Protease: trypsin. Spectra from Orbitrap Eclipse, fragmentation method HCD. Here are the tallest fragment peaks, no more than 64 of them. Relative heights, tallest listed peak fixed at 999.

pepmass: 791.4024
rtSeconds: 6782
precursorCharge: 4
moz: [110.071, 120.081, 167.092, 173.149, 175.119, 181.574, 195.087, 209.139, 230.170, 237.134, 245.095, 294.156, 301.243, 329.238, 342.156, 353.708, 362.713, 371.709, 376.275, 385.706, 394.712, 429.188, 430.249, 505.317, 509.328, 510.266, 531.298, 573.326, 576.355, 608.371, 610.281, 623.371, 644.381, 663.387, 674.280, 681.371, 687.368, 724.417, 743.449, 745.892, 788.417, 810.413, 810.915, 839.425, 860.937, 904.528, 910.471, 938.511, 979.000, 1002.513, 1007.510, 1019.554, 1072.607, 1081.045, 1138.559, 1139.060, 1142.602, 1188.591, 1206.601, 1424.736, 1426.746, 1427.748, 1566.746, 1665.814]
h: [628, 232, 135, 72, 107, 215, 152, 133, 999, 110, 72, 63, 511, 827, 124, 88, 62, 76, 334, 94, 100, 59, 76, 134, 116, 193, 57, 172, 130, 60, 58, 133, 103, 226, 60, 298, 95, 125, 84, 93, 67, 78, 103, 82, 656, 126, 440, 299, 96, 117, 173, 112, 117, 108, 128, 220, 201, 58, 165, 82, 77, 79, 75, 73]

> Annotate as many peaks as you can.
y(1) 376.28; y(2) 505.32; y(3) 576.36; y(4) 663.39; y(6) 904.53; y(7) 1019.55; y(9)++ 681.37; y(10)++ 745.89; y(11)++ 810.41; y(12)++ 860.94; y(13)++ 910.47; y(14)++ 979.00; y(15)++ 1007.51; y(16)++ 1081.05; y(17)++ 1138.56; b(1) 329.24; b(3) 573.33; b(4) 687.37; b(5) 788.42; b(7) 1002.51; b(9) 1206.60; b(3)-CH4SO 509.33; b(4)-CH4SO 623.37; b(5)-CH4SO 724.42; b(7)-CH4SO 938.51; b(9)-CH4SO 1142.60; b(9)-H2O 1188.59; a(1) 301.24; int(GH-CO) 167.09; int(GH) 195.09; int(HV-CO) 209.14; int(HV) 237.13; int(PM[Oxidation]) 245.10; int(GHV) 294.16; int(FGH) 342.16; int(PM[Oxidation]NTVD) 674.28; immonium H 110.07; immonium F 120.08; cleaved tag 230.17; y(11)++ 13C 810.92; y(17)++ 13C 1139.06

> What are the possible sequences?
[TMT6plex]-VPM[Oxidation]NTVDFGHVTEEWRDLQSAEK[TMT6plex] (confidence 99%)